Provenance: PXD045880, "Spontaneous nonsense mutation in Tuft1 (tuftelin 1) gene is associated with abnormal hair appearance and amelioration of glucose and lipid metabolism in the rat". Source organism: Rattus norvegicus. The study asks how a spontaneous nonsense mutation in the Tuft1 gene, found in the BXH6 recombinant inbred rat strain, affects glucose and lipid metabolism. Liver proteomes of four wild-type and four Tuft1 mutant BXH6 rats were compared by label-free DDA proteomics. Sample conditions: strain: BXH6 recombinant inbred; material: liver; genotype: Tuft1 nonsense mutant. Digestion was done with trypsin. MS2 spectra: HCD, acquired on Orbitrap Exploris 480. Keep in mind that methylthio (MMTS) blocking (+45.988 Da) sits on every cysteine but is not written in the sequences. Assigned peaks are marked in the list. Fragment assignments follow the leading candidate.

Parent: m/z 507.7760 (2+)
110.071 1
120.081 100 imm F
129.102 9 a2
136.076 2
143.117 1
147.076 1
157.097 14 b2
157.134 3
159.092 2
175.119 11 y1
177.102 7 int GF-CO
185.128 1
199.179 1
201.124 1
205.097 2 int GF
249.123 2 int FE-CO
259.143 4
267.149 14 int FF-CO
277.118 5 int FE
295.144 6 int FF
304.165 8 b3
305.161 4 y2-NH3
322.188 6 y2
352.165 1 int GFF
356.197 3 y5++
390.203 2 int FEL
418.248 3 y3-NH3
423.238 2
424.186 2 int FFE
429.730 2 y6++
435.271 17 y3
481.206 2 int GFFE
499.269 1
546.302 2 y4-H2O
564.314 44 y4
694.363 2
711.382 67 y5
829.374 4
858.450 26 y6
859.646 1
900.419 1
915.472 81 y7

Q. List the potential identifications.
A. VGFFELFR
Confidence: confident
Competing matches: none

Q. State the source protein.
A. Bile salt export pump (Abcb11, O70127), residues 45 to 52 (not unique: other genes encoding it, 1).